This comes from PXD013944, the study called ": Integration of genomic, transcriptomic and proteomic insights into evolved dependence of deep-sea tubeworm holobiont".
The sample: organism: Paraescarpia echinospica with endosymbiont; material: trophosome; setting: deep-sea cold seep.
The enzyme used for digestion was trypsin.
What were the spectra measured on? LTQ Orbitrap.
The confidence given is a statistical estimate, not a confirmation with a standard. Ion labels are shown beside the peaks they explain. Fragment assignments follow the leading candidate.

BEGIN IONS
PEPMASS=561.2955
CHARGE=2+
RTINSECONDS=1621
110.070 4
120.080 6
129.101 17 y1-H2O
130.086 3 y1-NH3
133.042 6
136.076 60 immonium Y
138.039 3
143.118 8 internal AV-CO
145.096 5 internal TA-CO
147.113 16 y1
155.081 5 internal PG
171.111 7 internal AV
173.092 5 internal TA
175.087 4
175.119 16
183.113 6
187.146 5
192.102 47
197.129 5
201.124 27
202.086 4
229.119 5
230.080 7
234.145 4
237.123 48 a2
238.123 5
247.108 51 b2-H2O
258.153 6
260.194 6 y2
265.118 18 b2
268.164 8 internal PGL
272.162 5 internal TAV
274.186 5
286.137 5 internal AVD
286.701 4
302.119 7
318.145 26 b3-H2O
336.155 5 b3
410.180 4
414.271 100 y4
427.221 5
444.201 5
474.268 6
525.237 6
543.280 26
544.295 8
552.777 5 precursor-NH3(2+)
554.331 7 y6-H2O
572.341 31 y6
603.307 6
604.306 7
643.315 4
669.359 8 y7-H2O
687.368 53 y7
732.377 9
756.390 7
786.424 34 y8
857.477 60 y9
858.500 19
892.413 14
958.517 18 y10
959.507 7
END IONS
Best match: YTAVDGTPGLK (near certain)
Modifications: none; Formula: C50H80N12O17; Theoretical neutral mass: 1120.5764 Da; Mass error: +0.0 ppm; Intensity explained: 67%; Bond coverage: 8 of 10; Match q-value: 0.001; Stretches of unproven order: G6-T7, P8-G9